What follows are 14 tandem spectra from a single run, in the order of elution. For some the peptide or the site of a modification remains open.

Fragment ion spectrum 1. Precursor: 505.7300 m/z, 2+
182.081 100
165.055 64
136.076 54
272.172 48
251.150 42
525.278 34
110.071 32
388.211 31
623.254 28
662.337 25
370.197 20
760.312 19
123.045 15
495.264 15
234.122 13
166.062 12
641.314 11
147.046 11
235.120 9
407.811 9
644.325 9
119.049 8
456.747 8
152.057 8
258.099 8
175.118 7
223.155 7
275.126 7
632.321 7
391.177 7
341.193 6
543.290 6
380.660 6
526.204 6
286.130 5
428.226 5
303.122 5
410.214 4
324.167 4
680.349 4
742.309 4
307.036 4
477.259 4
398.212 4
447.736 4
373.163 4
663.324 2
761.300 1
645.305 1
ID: IHHPSS[Phospho]PR (prob. 0.95)
PTMs: phosphorylation on S6 | Backbone bonds with an ion: 5 of 7 | Stretches of unproven order: I1-H2, S5-S6
What each peak is: y1 175.118, y2 272.172, y4 526.204, y5 623.254, y6 760.312, y6^2+ 380.660, b2 251.150, b3 388.211, y3-98 341.193, y4-98 428.226, y5-98 525.278, y5-18^2+ 303.122, y6-98 662.337, y6-18 742.309, b3-18 370.197, b6-98 641.314, a2 223.155, prec-98^2+ 456.747, internal HP 235.120, internal HH 275.126, imm. H 110.071

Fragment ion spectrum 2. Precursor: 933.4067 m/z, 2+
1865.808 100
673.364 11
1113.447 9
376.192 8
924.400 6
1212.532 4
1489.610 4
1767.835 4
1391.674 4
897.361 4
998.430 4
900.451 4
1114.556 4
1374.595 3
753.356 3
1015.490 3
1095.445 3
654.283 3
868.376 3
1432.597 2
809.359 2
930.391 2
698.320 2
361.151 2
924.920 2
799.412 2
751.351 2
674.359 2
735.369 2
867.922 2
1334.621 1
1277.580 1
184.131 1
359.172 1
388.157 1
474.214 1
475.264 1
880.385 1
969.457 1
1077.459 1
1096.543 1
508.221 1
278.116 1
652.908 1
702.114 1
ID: FTQGGYVDTGS[Phospho]PTVGSGR (prob. 0.95)
PTMs: phosphorylation on S11 | Backbone bonds with an ion: 9 of 17 | Source protein: (thale cress) hypothetical protein (At2g45200, A0A178VWX1) | Stretches of unproven order: F1-T2, G5-Y6, T9-S11, P12-T13, G15-R18
What each peak is: y4 376.192, y5 475.264, y7 673.364, y10 998.430, y11 1113.447, y12 1212.532, y14 1432.597, y15 1489.610, y16^2+ 809.359, b6 654.283, b7 753.356, b8 868.376, y9-98 799.412, y10-98 900.451, y11-98 1015.490, y11-18 1095.445, y12-98 1114.556, y14-98 1334.621, y15-98 1391.674, b3-18 359.172, prec-18^2+ 924.400, prec 1865.808

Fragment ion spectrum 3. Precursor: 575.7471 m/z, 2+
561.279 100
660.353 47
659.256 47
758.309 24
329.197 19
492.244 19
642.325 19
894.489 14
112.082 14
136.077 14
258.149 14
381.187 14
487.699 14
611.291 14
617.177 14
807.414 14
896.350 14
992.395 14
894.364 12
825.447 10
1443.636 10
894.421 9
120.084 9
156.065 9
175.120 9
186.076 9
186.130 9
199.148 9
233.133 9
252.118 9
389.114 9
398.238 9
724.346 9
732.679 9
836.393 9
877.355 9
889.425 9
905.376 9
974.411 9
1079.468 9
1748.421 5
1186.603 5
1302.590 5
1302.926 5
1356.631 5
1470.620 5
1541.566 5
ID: ASSFVYS[Phospho]PGR (prob. 0.99)
PTMs: phosphorylation on S7 | Backbone bonds with an ion: 6 of 9 | Stretches of unproven order: Y6-S7, P8-G9
What each peak is: y1 175.120, y3 329.197, y5 659.256, y6 758.309, y7 905.376, y9 1079.468, b5 492.244, y5-98 561.279, y6-98 660.353, y7-98 807.414, y8-18 974.411, imm. F 120.084, imm. Y 136.077

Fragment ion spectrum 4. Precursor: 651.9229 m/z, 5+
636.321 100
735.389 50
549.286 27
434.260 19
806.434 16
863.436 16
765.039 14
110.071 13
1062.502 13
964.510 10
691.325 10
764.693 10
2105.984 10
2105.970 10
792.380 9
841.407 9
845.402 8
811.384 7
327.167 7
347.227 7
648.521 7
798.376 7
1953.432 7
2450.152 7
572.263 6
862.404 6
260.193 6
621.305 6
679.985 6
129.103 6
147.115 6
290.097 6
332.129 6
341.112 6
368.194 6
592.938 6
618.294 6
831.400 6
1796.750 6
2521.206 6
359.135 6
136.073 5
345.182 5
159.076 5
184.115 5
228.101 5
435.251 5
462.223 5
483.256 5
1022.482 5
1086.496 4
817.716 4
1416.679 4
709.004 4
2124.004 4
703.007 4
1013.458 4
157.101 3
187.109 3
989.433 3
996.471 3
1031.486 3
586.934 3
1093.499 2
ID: KTDGSTTPAYAHGQHHSIFSPATGAVSDSSLK (prob. 0.99)
PTMs: none | Backbone bonds with an ion: 17 of 31 | Source protein: Phosphoenolpyruvate carboxykinase (ATP) 1 (PCK1, Q9T074) | Stretches of unproven order: K1-D3, G4-T7, P8-Y10, H12-H16, I18-S20, P21-A22
What each peak is: y1 147.115, y2 260.193, y3 347.227, y4 434.260, y5 549.286, y6 636.321, y7 735.389, y7^2+ 368.194, y8 806.434, y9 863.436, y10 964.510, b3 345.182, b7 691.325, b10 1022.482, b11 1093.499, b16^2+ 845.402, b17^3+ 592.938, b20 2124.004, b20^2+ 1062.502, b22^3+ 764.693, b23^3+ 798.376, b24 2450.152, b25 2521.206, y1-18 129.103, b3-18 327.167, b6-18 572.263, b9-18 841.407, b20-18 2105.984, prec-17^5+ 648.521, internal TG 159.076, internal VS 187.109, internal SDS 290.097, imm. H 110.071, imm. Y 136.073

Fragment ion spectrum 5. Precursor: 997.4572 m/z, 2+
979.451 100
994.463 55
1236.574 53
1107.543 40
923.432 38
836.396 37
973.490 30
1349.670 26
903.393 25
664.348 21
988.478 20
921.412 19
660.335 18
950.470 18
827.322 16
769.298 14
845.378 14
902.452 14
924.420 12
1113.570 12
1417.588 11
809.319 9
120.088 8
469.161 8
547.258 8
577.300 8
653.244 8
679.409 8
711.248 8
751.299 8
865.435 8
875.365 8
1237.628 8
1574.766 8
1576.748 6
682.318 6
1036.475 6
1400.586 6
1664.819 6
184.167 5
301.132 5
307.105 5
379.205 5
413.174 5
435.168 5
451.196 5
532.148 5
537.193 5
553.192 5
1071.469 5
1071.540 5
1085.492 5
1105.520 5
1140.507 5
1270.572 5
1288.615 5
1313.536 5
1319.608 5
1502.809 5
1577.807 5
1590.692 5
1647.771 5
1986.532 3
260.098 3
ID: S[Phospho]YSNLLELASGDSPTFGR (prob. 0.80); SYS[Phospho]NLLELASGDSPTFGR (prob. 0.05)
Localization is not certain.
What each peak is, taking the likeliest candidate: y3 379.205, y5 577.300, y6 664.348, y8 836.396, y9 923.432, y10 994.463, y11 1107.543, y12 1236.574, y13 1349.670, b4 532.148, b9 1071.469, b13 1417.588, b5-98 547.258, b6-98 660.335, b8-98 902.452, b9-98 973.490, b10-18 1140.507, b12-17 1313.536, b13-98 1319.608, b13-17 1400.586

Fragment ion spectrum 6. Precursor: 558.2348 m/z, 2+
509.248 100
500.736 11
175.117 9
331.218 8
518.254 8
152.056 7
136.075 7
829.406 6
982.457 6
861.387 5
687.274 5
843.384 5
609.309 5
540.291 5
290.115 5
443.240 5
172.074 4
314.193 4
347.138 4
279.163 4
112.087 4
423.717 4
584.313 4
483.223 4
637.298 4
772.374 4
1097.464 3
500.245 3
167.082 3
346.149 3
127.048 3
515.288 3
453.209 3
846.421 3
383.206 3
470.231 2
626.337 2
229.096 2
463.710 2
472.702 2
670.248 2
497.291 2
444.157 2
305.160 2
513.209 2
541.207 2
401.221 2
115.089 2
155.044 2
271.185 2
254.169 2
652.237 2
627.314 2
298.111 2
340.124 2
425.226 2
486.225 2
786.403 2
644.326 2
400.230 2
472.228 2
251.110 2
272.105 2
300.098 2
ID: GNGYS[Phospho]PERR (prob. 0.98)
PTMs: phosphorylation on S5 | Backbone bonds with an ion: 5 of 8 | Stretches of unproven order: G1-N2, Y4-S5, P6-E7
What each peak is: y1 175.117, y2 331.218, y4^2+ 279.163, y7^2+ 472.702, b2 172.074, b3 229.096, y2-17 314.193, y3-17 443.240, y4-17 540.291, y5-98 626.337, y7-98 846.421, y7-98^2+ 423.717, b2-17 155.044, b7-98 687.274, b8-98 843.384, prec-98^2+ 509.248, internal PER 383.206, imm. R-17 112.087, imm. Y 136.075

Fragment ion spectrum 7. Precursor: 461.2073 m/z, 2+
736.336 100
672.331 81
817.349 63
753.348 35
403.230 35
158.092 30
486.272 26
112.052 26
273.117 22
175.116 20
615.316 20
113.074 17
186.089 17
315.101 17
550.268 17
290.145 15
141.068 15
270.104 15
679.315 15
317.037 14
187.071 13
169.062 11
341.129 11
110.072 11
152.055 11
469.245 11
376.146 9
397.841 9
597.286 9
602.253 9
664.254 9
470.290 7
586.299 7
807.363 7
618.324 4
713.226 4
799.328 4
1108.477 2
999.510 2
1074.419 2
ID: NAGEM[Oxidation]LDR (prob. 0.99)
PTMs: oxidation on M5 | Backbone bonds with an ion: 7 of 7 | Stretches of unproven order: none
What each peak is: y1 175.116, y2 290.145, y3 403.230, y4 550.268, y5 679.315, y6 736.336, y7 807.363, b2 186.089, y2-17 273.117, y4-64 486.272, y5-64 615.316, y6-64 672.331, b2-17 169.062, a2 158.092

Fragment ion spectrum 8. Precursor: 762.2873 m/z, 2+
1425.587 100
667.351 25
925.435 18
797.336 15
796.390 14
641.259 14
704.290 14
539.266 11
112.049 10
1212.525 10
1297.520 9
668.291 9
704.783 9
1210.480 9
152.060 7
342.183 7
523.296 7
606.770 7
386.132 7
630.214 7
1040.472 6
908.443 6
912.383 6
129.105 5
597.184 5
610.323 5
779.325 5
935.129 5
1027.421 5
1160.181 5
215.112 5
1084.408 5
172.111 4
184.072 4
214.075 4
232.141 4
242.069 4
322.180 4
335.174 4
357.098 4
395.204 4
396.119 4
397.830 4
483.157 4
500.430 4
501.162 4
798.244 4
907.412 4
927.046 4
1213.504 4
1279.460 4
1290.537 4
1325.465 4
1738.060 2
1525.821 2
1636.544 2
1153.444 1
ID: SGS[Phospho]GDDEEGSYGRK (prob. 0.80); S[Phospho]GSGDDEEGSYGRK (prob. 0.20)
Localization is not certain.
What each peak is, taking the likeliest candidate: y4 523.296, y5 610.323, y6 667.351, y7 796.390, y8 925.435, y9 1040.472, y11 1212.525, y11^2+ 606.770, y8-18 907.412, y12-98^2+ 641.259, b5-98 386.132, b6-98 501.162, b13-98 1279.460

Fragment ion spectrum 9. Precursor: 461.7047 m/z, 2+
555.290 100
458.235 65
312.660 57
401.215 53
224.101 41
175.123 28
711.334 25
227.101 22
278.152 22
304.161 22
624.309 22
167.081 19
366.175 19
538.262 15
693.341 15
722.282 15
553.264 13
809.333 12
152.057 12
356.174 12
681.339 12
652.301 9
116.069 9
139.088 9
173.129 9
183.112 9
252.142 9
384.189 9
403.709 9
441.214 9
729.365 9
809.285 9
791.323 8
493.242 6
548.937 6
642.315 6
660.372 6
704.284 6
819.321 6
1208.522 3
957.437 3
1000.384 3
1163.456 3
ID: LSS[Phospho]PGPER (prob. 0.95)
PTMs: phosphorylation on S3 | Backbone bonds with an ion: 6 of 7 | Stretches of unproven order: E7-R8
What each peak is: y2 304.161, y3 401.215, y4 458.235, y5 555.290, y5^2+ 278.152, y6 722.282, y7 809.333, y3-17 384.189, y4-17 441.214, y5-17 538.262, y6-98 624.309, y6-18 704.284, y6-98^2+ 312.660, y7-98 711.334, y7-18 791.323, y7-98^2+ 356.174, b2-18 183.112, a2 173.129, internal PE 227.101

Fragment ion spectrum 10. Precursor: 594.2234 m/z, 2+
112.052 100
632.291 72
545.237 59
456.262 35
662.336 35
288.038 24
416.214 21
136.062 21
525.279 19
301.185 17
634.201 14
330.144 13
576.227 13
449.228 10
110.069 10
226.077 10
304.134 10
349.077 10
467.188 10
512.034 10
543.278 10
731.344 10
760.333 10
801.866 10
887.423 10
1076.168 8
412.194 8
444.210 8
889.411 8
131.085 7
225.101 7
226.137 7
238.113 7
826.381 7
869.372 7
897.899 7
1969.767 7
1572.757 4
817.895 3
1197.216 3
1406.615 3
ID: SDS[Phospho]SVSEDGPK (prob. 0.45); SDSS[Phospho]VSEDGPK (prob. 0.40); S[Phospho]DSSVSEDGPK (prob. 0.10)
Localization is not certain.
What each peak is, taking the likeliest candidate: y3 301.185, y4 416.214, y6 632.291, y7 731.344, y9-98 887.423, y9-98^2+ 444.210, prec-98^2+ 545.237

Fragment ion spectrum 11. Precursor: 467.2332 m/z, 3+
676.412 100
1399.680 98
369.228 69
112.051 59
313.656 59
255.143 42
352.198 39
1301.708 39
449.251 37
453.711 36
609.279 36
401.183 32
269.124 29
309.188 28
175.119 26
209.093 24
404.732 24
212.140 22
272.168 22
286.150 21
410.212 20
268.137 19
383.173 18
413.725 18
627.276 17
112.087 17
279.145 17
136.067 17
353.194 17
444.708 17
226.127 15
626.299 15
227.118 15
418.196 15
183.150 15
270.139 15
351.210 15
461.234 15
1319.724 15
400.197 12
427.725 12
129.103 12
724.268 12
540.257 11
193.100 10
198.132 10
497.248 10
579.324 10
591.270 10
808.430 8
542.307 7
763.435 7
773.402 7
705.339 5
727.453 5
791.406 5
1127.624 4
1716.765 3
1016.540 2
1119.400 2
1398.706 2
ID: ERDRS[Phospho]PLPPPR (prob. 0.99)
PTMs: phosphorylation on S5 | Backbone bonds with an ion: 7 of 10 | Stretches of unproven order: E1-R2, P6-P8
What each peak is: y1 175.119, y2 272.168, y3 369.228, y6 676.412, b2 286.150, b3 401.183, b4^2+ 279.145, b5 724.268, y2-17 255.143, y3-17 352.198, y4-17 449.251, b2-18 268.137, b2-17 269.124, b3-18 383.173, b4-17 540.257, b4-18^2+ 270.139, b5-98 626.299, b5-98^2+ 313.656, prec-18^3+ 461.234, prec 1399.680, imm. R-17 112.087

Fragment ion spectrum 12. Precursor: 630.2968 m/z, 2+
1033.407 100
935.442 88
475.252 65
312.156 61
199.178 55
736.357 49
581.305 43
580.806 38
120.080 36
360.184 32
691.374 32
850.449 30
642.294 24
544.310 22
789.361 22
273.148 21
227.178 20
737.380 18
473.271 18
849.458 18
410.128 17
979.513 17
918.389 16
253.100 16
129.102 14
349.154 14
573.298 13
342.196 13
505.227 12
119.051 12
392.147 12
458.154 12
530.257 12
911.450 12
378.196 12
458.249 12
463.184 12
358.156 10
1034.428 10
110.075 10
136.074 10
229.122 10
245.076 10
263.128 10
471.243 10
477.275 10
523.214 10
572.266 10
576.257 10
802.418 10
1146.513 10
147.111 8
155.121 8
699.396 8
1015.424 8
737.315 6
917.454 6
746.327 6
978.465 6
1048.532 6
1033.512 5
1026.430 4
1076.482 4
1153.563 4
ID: LIDEFALSGS[Phospho]K (prob. 0.90); LIDEFALS[Phospho]GSK (prob. 0.10)
Localization is not certain.
PTMs: phosphorylation on S10 | Backbone bonds with an ion: 6 of 10 | Stretches of unproven order: A6-S10
What each peak is, taking the likeliest candidate: y1 147.111, y6 642.294, y7 789.361, y8 918.389, y9 1033.407, y10 1146.513, b2 227.178, b3 342.196, b4 471.243, y1-18 129.102, y4-98 360.184, y5-98 473.271, y6-98 544.310, y7-98 691.374, y9-98 935.442, y9-18 1015.424, y10-98 1048.532, a2 199.178, prec-98^2+ 581.305, internal DE 245.076, internal IDEF 505.227, imm. F 120.080

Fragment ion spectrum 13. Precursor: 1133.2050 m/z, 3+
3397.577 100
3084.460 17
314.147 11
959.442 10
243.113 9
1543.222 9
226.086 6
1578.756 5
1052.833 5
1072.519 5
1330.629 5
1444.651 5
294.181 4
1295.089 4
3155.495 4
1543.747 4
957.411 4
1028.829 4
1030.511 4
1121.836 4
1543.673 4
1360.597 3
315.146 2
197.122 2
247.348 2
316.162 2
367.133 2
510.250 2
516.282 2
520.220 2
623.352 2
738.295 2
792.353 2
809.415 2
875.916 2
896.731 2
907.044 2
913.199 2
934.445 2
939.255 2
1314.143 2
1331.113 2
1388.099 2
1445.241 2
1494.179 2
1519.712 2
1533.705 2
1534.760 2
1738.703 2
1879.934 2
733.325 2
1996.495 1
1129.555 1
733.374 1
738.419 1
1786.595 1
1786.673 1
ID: NQAPVLDAPFANHLGNGYSASSNLPEAAADEEK (prob. 0.90)
PTMs: none | Backbone bonds with an ion: 13 of 32 | Stretches of unproven order: N1-Q2, P9-Y18, S19-A20, S21-N23, P25-E26, D30-K33
What each peak is: y4 520.220, y7 733.325, y9 959.442, y10 1072.519, y13 1360.597, y25^2+ 1295.089, y26^2+ 1330.629, y28^2+ 1444.651, y29^2+ 1494.179, y30 3084.460, y30^3+ 1028.829, y31 3155.495, b2 243.113, b3 314.147, b6 623.352, b8 809.415, b18 1879.934, y30-18^2+ 1533.705, b2-17 226.086, prec 3397.577

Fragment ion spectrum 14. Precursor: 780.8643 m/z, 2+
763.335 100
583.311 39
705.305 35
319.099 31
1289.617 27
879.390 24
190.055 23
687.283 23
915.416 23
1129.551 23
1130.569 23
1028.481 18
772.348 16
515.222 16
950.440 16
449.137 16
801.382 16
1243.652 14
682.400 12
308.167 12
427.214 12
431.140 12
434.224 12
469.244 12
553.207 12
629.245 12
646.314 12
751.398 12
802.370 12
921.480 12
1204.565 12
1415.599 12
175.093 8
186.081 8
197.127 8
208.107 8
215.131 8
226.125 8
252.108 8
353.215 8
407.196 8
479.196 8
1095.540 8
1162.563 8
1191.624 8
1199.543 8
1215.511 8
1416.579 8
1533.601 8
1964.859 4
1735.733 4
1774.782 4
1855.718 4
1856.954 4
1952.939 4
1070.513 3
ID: [Acetyl]-M[Oxidation]ELTLNSSSS[Phospho]LIK (prob. 0.30); [Acetyl]-M[Oxidation]ELTLNSSS[Phospho]SLIK (prob. 0.25); [Acetyl]-M[Oxidation]ELTLNSS[Phospho]SSLIK (prob. 0.20); [Acetyl]-M[Oxidation]ELTLNS[Phospho]SSSLIK (prob. 0.10)
Localization is not certain.
What each peak is, taking the likeliest candidate: y7 801.382, y8 915.416, y10 1129.551, b1 190.055, b2 319.099, b5 646.314, b4-18 515.222, prec-17^2+ 772.348

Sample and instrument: Sample origin: Arabidopsis thaliana. enzyme=trypsin. Measured on TripleTOF 5600.